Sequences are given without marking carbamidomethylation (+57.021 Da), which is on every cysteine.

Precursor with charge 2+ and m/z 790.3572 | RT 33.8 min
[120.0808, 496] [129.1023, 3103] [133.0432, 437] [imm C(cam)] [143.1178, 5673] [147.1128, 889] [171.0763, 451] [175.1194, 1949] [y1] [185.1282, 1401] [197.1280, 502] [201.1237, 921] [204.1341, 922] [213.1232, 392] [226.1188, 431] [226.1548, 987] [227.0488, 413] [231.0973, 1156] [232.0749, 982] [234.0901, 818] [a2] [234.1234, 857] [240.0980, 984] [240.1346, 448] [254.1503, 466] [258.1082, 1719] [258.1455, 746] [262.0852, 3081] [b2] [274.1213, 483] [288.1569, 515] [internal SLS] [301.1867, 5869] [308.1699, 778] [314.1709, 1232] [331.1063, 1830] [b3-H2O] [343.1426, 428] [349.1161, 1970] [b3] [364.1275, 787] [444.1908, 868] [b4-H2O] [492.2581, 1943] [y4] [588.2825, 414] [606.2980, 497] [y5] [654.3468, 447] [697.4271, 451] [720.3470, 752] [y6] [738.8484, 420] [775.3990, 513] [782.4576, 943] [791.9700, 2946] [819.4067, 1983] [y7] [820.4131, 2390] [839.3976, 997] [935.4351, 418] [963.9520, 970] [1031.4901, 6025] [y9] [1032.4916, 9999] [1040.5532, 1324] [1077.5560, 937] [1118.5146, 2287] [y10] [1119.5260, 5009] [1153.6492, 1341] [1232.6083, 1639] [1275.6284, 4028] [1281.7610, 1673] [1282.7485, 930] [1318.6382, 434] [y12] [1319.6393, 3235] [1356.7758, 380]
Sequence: TCSLSPDVNNPGYR
Certainty: 0.99
Formula: C65H102N20O24S
Theoretical neutral mass: 1578.7097 Da
Explained intensity: 25%
Backbone bonds with an ion: 9 of 13
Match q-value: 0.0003

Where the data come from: Peptides were produced with trypsin as the protease. Which instrument and fragmentation? Q Exactive Plus and HCD.